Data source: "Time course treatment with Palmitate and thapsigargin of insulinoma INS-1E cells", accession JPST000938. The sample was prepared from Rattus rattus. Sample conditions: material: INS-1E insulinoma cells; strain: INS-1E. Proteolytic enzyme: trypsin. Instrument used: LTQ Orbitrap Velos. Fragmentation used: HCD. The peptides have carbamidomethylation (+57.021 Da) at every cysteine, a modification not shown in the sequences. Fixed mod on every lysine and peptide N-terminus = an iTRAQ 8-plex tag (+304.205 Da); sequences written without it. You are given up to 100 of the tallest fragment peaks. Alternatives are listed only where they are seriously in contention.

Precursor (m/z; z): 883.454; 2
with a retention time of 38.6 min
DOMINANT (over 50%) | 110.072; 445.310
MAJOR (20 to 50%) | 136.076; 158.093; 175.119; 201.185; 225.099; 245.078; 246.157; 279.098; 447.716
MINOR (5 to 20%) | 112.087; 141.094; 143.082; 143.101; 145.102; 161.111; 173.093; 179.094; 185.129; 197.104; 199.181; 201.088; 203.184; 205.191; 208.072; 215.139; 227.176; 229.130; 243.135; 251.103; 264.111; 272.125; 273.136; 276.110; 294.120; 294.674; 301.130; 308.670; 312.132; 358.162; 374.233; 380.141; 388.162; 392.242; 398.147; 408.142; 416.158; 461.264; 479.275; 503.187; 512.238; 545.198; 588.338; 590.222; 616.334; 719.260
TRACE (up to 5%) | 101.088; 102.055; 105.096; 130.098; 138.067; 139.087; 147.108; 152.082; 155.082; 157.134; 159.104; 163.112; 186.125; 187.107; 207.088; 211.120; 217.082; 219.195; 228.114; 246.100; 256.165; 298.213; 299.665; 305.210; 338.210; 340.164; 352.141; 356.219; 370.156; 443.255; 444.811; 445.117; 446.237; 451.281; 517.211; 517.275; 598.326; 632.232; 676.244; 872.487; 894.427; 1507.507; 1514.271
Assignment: SSHYDELLAAEAR
Confidence in the match: 99%
Mods: only the fixed ones | Molecular formula: C69[13C]7H120N21[15N]O26 | Calculated mass: 1764.8949 Da | Cleavages seen: 9 of 12
Interpreted peaks:
| m/z | ion |
|---|---|
| 102.055 | immonium E |
| 110.072 | immonium H |
| 112.087 | immonium R-NH3 |
| 136.076 | immonium Y |
| 158.093 | y1-NH3 |
| 175.119 | y1 |
| 229.130 | y2-NH3 |
| 246.157 | y2 |
| 256.165 | int. LAA |
| 272.125 | int. AAE |
| 298.213 | int. LLA |
| 305.210 | whole tag |
| 338.210 | int. ELL-H2O |
| 356.219 | int. ELL |
| 358.162 | int. DEL |
| 370.156 | int. SHY-H2O |
| 388.162 | int. SHY |
| 392.242 | b1 |
| 408.142 | int. YDE |
| 416.158 | int. HYD |
| 446.237 | y4 |
| 451.281 | a2 |
| 461.264 | b2-H2O |
| 479.275 | b2 |
| 503.187 | int. SHYD |
| 512.238 | b6++ |
| 517.275 | y5 |
| 545.198 | int. HYDE |
| 588.338 | a3 |
| 598.326 | b3-H2O |
| 616.334 | b3 |
| 872.487 | y8 |
| 894.427 | b5 |